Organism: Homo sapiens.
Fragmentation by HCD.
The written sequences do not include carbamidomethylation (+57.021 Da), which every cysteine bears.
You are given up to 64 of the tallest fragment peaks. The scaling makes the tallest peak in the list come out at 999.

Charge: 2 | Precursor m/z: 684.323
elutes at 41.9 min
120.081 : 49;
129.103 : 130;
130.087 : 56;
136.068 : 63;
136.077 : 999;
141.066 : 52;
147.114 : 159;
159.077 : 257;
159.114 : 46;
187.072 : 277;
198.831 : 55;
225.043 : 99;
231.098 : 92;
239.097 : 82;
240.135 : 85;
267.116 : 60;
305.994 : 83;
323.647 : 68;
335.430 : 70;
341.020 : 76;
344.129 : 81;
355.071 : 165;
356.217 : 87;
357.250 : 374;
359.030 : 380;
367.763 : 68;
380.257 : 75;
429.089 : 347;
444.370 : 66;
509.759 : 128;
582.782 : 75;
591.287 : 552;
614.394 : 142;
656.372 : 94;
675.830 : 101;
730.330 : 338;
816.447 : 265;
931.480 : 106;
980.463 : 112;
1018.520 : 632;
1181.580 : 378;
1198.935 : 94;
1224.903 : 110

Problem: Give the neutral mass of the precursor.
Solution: Take the m/z, subtract 1.00728, multiply what remains by 2, and you get 1366.631 Da.

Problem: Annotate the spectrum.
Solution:
136.077,imm(Y)
1018.520,y9
591.287,y10++
1181.580,y10
357.250,y3
187.072,b2
816.447,y7
159.077,a2
147.114,y1
614.394,y5
129.103,y1-H2O
509.759,y9++
931.480,y8
582.782,y10-NH3++
130.087,y1-NH3

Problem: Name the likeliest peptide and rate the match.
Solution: GEYSDSDEKPLK
ID confidence: confident, 99%

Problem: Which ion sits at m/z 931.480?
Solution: m/z 931.480 is assigned as y8, that is, the last 8 residues (DSDEKPLK), charge 1+.